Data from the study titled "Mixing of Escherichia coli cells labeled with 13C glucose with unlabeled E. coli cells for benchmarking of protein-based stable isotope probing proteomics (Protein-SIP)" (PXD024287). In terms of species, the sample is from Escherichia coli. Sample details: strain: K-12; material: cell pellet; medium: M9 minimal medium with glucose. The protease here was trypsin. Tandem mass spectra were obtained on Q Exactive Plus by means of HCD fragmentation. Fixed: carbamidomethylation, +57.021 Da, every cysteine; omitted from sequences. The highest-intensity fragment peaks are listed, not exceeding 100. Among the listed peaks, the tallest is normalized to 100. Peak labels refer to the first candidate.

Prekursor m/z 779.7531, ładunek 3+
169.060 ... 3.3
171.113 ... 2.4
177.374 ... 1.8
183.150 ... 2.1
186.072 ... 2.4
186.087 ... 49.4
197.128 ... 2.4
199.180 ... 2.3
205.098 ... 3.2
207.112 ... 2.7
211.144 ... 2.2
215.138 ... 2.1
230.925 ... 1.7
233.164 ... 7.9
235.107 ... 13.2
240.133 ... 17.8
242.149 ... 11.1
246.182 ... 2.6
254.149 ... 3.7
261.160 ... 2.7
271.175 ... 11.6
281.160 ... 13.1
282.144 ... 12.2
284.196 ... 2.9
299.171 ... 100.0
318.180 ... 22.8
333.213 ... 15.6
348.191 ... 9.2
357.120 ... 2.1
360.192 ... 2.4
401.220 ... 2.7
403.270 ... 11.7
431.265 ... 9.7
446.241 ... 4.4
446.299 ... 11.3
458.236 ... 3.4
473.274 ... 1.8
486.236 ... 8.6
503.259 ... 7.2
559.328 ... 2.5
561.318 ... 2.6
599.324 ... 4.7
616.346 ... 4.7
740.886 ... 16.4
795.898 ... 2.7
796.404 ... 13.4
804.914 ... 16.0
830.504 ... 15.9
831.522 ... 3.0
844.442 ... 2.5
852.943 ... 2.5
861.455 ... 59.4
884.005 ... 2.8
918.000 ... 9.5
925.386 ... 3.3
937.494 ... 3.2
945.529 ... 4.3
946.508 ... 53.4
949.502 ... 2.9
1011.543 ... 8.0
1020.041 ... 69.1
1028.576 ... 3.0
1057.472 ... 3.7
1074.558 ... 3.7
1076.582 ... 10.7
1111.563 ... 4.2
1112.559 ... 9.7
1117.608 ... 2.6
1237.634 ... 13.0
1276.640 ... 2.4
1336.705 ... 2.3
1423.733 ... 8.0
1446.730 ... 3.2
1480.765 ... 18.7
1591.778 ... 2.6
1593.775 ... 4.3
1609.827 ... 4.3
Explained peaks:
ion	m/z
y2	246.18
y3	333.21
y4	446.30
y5	561.32
y5²⁺	281.16
y7	830.50
y8	945.53
y8²⁺	473.27
y9	1074.56
y10	1237.63
y11	1336.71
y12	1423.73
y13	1480.77
y13²⁺	740.89
y14²⁺	804.91
y15²⁺	861.46
y16²⁺	918.00
y17²⁺	946.51
y18²⁺	1020.04
y19²⁺	1076.58
b2	186.09
b3	299.17
b4	446.24
b5	503.26
b6	616.35
y4-NH3²⁺	215.14
y14-NH3	1591.78
y14-H2O²⁺	795.90
y14-NH3²⁺	796.40
y15-NH3²⁺	852.94
y18-NH3²⁺	1011.54
b2-NH3	169.06
b3-NH3	282.14
b5-NH3	486.24
b6-NH3	599.32
a3	271.18
internal GI	171.11
internal FG	205.10
internal LF-CO	233.16
internal IQ	242.15
internal LF	261.16
internal GII	284.20
internal LFG	318.18
internal LFGI	431.27
Likeliest peptide: NALFGIIQGSVYEDLRDISVK - very strong
PTMs: none; Elemental formula: C105H169N27O33; Theoretical neutral mass: 2336.2376 Da; Precursor mass error: -0.1 ppm; Cleavages seen: 17 of 20; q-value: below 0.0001; Species: Escherichia coli; Neutral mass: 2336.237 Da; Stretches of unproven order: N1-A2, L15-R16, V20-K21